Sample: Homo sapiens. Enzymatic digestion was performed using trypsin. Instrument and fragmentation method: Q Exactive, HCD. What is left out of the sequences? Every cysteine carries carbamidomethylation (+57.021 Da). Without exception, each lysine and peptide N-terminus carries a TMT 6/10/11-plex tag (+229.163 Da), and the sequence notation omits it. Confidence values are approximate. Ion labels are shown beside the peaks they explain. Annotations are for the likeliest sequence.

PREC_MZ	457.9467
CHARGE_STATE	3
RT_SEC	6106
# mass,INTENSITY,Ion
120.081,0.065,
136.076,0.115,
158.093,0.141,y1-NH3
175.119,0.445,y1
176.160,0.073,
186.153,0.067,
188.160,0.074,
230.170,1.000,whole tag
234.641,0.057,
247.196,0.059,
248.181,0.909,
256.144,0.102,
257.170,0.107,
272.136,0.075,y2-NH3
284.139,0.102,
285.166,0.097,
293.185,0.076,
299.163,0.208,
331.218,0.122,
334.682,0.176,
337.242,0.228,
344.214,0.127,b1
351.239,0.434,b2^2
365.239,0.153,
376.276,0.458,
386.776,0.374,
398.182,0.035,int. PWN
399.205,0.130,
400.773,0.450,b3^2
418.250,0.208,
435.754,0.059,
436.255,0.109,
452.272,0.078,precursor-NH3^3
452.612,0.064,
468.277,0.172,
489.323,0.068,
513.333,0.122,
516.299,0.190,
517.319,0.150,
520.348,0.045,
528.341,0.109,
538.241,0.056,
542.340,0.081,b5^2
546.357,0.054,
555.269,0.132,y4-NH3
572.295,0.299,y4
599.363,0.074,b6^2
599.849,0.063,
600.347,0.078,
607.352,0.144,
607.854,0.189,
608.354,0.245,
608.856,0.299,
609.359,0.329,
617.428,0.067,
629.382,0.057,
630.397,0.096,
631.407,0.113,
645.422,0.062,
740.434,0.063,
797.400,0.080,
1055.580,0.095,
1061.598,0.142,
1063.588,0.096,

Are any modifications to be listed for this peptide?
No modification to report.

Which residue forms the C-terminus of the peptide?
That is arginine (R).

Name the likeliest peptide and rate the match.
{"NKVPWNR": "95%"}